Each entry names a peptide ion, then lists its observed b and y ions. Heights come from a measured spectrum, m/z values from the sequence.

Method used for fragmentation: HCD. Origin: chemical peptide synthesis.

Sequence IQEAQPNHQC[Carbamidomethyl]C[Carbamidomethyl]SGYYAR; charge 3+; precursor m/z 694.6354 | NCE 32
175.119 6 y1
242.150 28 b2
246.156 3 y2
371.193 9 b3
409.219 5 y3
442.230 3 b4
572.283 2 y4
582.732 1 y9^2+
629.304 7 y5
651.261 35 y10^2+
708.283 10 y11^2+
716.336 8 y6
756.809 100 y12^2+
820.838 2 y13^2+
856.357 22 y14^2+
876.367 10 y7
920.878 54 y15^2+
984.907 8 y16^2+
1036.397 26 y8
1164.456 21 y9
1301.515 9 y10
1415.558 4 y11
1512.611 14 y12

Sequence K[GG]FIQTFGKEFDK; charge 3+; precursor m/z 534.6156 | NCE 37
147.113 67 y1
262.140 26 y2
390.214 19 b2
409.208 33 y3
435.721 9 y7^2+
486.245 12 y8^2+
503.298 34 b3
538.251 38 y4
550.275 14 y9^2+
606.817 25 y10^2+
631.356 12 b4
666.346 21 y5
680.351 22 y11^2+
723.367 100 y6
870.436 51 y7
971.483 70 y8
1099.542 19 y9
1212.626 8 y10

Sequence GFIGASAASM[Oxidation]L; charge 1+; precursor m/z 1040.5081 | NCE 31
205.097 12 b2
279.137 96 y2
318.181 19 b3
366.169 100 y3
375.203 22 b4
437.206 36 y4
446.240 30 b5
508.244 32 y5
533.272 39 b6
595.276 32 y6
604.309 37 b7
675.346 29 b8
762.378 23 b9

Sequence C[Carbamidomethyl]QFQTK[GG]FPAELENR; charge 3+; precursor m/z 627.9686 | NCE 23
289.096 15 b2
289.162 4 y2
414.714 69 y7^2+
418.204 6 y3
436.165 6 b3
454.208 7 b6^2+
488.248 17 y8^2+
527.742 19 b7^2+
531.289 11 y4
564.224 11 b4
576.269 3 b8^2+
609.317 6 y9^2+
611.787 3 b9^2+
659.841 7 y10^2+
660.331 23 y5
665.271 11 b5
676.309 3 b10^2+
723.870 2 y11^2+
731.368 15 y6
797.405 16 y12^2+
828.421 100 y7
907.409 8 b6
975.489 14 y8
1054.477 18 b7

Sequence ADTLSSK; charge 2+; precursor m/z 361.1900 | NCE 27
147.113 53 y1
187.071 44 b2
234.145 27 y2
268.158 4 y5^2+
288.119 9 b3
321.177 78 y3
434.261 34 y4
535.309 100 y5
650.336 56 y6

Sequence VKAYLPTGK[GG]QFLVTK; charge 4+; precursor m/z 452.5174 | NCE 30
147.113 57 y1
174.118 2 y3^2+
228.171 17 b2
230.660 3 y4^2+
248.160 100 y2
288.181 4 b5^2+
299.208 6 b3
304.194 6 y5^2+
336.708 2 b6^2+
347.229 92 y3
368.224 2 y6^2+
411.571 5 y10^3+
460.313 50 y4
462.271 32 b4
489.293 11 y7^2+
517.803 11 y8^2+
536.811 3 b9^2+
568.327 18 y9^2+
575.355 46 b5
600.840 3 b10^2+
607.381 38 y5
616.854 97 y10^2+
673.396 2 y11^2+
674.375 3 b11^2+
735.440 25 y6
977.578 3 y7
1034.599 11 y8
1135.647 4 y9

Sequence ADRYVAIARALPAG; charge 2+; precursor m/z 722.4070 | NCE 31
187.071 2 b2
244.129 31 y3
343.172 15 b3
357.213 2 y4
430.735 1 b8^2+
506.236 1 b4
508.785 12 b9^2+
544.304 8 b10^2+
600.846 17 b11^2+
629.375 100 y12^2+
649.372 2 b12^2+
655.389 5 y7
676.341 4 b6
684.891 6 b13^2+
686.888 2 y13^2+
768.473 4 y8
789.425 5 b7
839.510 15 y9
860.462 3 b8
938.578 10 y10
1101.641 19 y11

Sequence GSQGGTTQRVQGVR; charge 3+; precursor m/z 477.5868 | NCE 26
145.061 5 b2
175.119 1 y1
330.141 2 b4
357.722 2 y6^2+
421.751 5 y7^2+
459.267 2 y4
472.275 9 y8^2+
522.799 4 y9^2+
551.310 19 y10^2+
558.336 1 y5
579.821 100 y11^2+
643.850 20 y12^2+

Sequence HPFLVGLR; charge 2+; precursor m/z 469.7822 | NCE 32
175.119 25 y1
235.119 73 b2
288.203 1 y2
345.224 14 y3
382.187 2 b3
401.253 43 y7^2+
444.293 27 y4
495.271 1 b4
557.377 66 y5
651.361 2 b6
704.445 60 y6
764.445 2 b7
801.498 100 y7

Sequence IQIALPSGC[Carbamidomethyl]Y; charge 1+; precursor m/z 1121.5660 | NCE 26
242.150 5 b2
342.112 1 y2
355.234 4 b3
399.133 1 y3
426.271 21 b4
539.355 10 b5
583.218 100 y5
636.408 1 b6
696.302 16 y6
767.339 4 y7
780.461 1 b8
880.423 3 y8
940.492 3 b9

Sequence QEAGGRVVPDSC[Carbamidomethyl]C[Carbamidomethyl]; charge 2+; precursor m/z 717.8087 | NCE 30
179.048 45 y1
258.108 9 b2
339.079 24 y2
426.111 8 y3
628.788 5 b12^2+
638.191 100 y5
698.358 5 b7
737.259 5 y6
797.426 65 b8
1009.506 13 b10
1096.538 10 b11
1106.472 11 y10
1177.509 21 y11
1256.569 8 b12

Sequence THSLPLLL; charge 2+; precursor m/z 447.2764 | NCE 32
132.102 100 y1
239.114 31 b2
245.186 26 y2
326.146 23 b3
439.230 36 b4
536.283 15 b5
649.367 21 b6
762.451 8 b7